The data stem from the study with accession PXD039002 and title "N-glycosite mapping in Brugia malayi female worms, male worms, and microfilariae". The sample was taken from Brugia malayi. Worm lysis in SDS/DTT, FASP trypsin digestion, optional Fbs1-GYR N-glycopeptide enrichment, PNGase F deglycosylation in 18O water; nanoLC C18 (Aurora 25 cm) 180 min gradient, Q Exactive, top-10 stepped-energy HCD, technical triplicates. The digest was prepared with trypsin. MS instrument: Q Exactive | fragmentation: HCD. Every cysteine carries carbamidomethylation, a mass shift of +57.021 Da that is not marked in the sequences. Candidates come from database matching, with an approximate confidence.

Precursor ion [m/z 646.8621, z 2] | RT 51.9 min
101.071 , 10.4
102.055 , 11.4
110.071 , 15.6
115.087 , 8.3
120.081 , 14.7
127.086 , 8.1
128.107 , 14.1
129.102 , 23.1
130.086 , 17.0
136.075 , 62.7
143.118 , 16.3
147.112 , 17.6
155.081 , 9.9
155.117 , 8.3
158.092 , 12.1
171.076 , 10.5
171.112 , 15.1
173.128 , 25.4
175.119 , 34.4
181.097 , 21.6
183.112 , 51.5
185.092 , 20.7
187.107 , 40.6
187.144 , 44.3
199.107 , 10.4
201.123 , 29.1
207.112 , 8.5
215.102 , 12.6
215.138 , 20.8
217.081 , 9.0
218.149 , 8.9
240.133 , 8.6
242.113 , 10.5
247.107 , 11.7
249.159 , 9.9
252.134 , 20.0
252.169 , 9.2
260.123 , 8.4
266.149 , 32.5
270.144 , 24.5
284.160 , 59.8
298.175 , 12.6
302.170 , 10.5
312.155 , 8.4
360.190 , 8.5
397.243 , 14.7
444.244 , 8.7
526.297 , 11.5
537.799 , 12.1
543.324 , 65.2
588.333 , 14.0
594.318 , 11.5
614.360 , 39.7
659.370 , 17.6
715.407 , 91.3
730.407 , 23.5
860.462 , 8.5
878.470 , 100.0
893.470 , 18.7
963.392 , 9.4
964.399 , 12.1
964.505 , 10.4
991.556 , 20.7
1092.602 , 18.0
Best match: VTTLYTAPTAVR
Est. probability: 99%
Mass error: -3.1 ppm
Share of listed intensity explained: 62%
Bonds covered: 7 of 11
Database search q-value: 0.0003
Organism: Brugia malayi
Observed mass: 1291.710 Da
What each peak is:
y8	878.470
y7	715.407
y5	543.324
immonium Y	136.075
b3-18	284.160
b2-18	183.112
internal-TL-28	187.144
y6	614.360
y1	175.119
b2	201.123
a2	173.128
internal-TAP	270.144
internal-PT-18	181.097
internal-TL	215.138
y9	991.556
internal-TAP-18	252.134
y10	1092.602
internal-AV-28	143.118
internal-AV	171.112
b4-18	397.243
y1-17	158.092
y10-18^2	537.799
y5-17	526.297
b3	302.170
internal-PT	199.107
y8-18	860.462